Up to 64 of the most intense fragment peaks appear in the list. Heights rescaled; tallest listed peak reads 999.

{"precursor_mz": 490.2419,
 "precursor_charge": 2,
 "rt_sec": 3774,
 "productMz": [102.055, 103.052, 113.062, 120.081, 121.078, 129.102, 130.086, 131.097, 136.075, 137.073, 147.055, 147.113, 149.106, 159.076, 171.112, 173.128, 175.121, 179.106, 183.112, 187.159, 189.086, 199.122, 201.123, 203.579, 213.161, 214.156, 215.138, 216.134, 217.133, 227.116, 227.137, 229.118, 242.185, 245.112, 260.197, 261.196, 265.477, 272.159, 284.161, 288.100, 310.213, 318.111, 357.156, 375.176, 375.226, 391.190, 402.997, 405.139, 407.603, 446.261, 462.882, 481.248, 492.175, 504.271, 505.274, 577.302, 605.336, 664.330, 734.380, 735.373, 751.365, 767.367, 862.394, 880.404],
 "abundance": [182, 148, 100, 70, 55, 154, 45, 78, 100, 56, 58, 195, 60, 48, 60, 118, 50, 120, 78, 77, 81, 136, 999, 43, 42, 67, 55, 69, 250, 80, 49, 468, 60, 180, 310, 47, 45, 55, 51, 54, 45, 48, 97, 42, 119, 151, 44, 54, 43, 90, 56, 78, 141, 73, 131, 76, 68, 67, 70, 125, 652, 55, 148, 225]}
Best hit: VESSMADLK
P(correct): 99%
Modified residues: none | Explained intensity: 50% | Bond coverage: 8 of 8 | Protein's organism: Physcomitrium patens | Order not shown by the fragments: none
Peak assignments: 201.123 a2, 751.365 y7, 229.118 b2, 260.197 y2, 880.404 y8, 147.113 y1, 102.055 imm(E), 129.102 y1-H2O, 862.394 y8-H2O, 375.226 y3, 446.261 y4, 577.302 y5, 664.330 y6, 242.185 y2-H2O, 318.111 internal MAD, 130.086 y1-NH3

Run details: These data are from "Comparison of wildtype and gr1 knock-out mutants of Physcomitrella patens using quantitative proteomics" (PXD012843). The sample is from Physcomitrium patens. The sample: material: protonema; treatment: low light; mixed genotypes: wild type background (plastid roGFP2 sensor line) and gr1 knockout. Protease: trypsin. Run on Q Exactive, fragmented with HCD.